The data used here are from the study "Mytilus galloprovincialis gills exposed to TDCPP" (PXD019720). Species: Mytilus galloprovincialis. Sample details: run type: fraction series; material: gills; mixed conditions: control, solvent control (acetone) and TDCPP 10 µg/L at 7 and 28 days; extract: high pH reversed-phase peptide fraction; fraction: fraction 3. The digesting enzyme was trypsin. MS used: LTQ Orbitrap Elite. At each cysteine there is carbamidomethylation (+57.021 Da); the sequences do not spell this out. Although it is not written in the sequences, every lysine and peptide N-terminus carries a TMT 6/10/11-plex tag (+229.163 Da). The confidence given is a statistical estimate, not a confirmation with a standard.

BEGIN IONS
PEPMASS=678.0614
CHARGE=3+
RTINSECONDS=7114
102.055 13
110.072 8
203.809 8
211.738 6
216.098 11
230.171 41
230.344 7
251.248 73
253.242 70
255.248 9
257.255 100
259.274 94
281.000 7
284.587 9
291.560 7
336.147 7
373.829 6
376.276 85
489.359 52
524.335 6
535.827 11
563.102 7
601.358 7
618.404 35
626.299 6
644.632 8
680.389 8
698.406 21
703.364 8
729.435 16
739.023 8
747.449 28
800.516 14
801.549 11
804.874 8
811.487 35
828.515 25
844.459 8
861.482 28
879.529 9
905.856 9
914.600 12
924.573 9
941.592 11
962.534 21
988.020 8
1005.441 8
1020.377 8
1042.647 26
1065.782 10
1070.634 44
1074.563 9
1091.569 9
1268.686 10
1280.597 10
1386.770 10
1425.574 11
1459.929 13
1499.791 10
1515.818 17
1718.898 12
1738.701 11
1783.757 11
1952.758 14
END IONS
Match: LRESLLETNEEIK
How sure: very strong
Elemental formula: C83[13C]8H156N20[15N]2O29
Theoretical neutral mass: 2031.1618 Da
Intensity explained: 47%
Protein match: Uncharacterized protein (MGAL_10B086824, A0A8B6F9D5)
Location: 75-87
Species: Mytilus galloprovincialis
Measured neutral mass: 2031.162 Da
Fragment ions:
376.28: y1
489.36: y2
618.40: y3
747.45: y4
861.48: y5
962.53: y6
1091.57: y7
828.52: b5
941.59: b6
1070.63: b7
535.83: b7++
729.44: y4-H2O
844.46: y5-NH3
1074.56: y7-NH3
1386.77: y10-H2O
1515.82: y11-H2O
698.41: b4-NH3
811.49: b5-NH3
924.57: b6-NH3
1268.69: b9-NH3
800.52: a5
1042.65: a7
102.06: imm E
230.17: tag ion